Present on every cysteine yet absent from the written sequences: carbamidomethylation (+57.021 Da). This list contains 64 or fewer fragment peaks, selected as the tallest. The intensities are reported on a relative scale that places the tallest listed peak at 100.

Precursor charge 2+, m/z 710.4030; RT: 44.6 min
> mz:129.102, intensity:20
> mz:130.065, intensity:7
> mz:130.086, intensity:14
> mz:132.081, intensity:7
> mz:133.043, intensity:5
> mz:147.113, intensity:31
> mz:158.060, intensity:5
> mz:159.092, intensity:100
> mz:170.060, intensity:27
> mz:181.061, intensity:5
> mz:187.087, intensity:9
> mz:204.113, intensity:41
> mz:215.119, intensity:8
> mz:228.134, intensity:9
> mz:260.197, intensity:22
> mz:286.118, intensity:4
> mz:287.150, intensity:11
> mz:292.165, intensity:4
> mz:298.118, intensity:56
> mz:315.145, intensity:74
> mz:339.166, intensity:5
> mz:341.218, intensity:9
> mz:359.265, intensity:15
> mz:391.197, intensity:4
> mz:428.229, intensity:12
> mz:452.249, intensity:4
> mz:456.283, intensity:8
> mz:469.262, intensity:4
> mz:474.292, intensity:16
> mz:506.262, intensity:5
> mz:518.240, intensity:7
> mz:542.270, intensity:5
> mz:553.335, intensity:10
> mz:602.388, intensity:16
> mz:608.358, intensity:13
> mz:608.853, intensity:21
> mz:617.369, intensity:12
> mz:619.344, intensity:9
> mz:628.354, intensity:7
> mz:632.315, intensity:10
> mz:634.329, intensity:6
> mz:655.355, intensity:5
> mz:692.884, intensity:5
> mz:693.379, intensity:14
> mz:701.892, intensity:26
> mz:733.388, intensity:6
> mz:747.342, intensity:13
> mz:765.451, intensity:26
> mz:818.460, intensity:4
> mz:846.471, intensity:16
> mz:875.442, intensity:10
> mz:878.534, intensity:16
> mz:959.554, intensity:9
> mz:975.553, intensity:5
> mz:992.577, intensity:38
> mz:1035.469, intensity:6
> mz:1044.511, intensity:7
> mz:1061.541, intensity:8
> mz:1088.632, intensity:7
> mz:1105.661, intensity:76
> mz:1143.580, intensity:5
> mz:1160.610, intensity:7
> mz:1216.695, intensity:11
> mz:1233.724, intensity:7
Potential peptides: {"WQLNLYKDVLK": 0.99}
Chemical formula: C68H106N16O17
Monoisotopic mass: 1418.7922 Da
Error: -0.5 ppm
Bonds covered: 10 of 10
Precursor neutral mass: 1418.791 Da
Fragment annotation: 159.092 [imm(W)], 1105.661 [y9], 315.145 [b2], 298.118 [b2-NH3], 992.577 [y8], 147.113 [y1], 701.892 [precursor-NH3^2+], 765.451 [y6], 260.197 [y2], 608.853 [y10-NH3^2+], 129.102 [y1-H2O], 602.388 [y5], 474.292 [y4], 878.534 [y7], 359.265 [y3], 130.086 [y1-NH3], 608.358 [y10-H2O^2+], 428.229 [b3], 617.369 [y10^2+], 287.150 [a2], 1216.695 [y10-NH3], 553.335 [y9^2+], 228.134 [int LN], 341.218 [int LNL], 456.283 [y4-H2O], 1061.541 [b8], 1160.610 [b9], 1233.724 [y10], 1044.511 [b8-NH3], 1088.632 [y9-NH3], 655.355 [b5], 1143.580 [b9-NH3], 975.553 [y8-NH3], 542.270 [b4], 506.262 [int YKDV], 391.197 [int NLY], 292.165 [int YK]

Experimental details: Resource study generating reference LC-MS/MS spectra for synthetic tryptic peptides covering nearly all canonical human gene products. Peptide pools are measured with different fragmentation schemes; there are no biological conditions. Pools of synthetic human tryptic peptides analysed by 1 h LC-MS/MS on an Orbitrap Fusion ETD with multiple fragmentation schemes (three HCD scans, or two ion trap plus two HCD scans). Recorded for this sample: run type: standard. MS/MS fragmentation: HCD. Material: synthetic peptides.